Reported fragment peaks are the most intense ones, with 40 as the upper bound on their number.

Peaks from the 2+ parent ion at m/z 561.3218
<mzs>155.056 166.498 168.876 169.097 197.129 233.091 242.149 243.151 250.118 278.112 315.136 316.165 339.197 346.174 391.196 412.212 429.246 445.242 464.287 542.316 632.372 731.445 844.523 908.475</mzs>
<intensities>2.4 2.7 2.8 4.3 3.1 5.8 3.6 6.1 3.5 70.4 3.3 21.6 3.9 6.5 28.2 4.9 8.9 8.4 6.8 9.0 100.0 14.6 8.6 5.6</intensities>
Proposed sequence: YNLVPAFLGK (probable, 85%)
Chemical formula: C55H84N12O13; Explained intensity: 81%; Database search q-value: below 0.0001; Source protein: Transcriptional adapter 2-beta (TADA2B, Q86TJ2); Location: 226-235; Taxon: Homo sapiens; Neutral mass: 1120.629 Da; Residues the ladder does not order: Y1-N2, P5-A6, F7-K10
Peak labels:
y4 464.29
y6 632.37
y7 731.45
y8 844.52
b2 278.11
b3 391.20
a2 250.12
int(PA) 169.10
int(VP) 197.13
int(PAF) 316.17
int(PAFL) 429.25

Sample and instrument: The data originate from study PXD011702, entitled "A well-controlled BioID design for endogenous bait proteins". Sampled organism(s): Homo sapiens. Recorded for this sample: strain: HCT116; material: cells; treatment: doxorubicin and biotin; dose: doxorubicin 1 µM; biotin 50 µM; time: 24 h; medium: McCoy's 5A with dialyzed FBS; extract: streptavidin enrichment of biotinylated proteins. Digest: trypsin. The mass spectrometer was Q Exactive. Note that fragments of known charge are reported as if singly charged.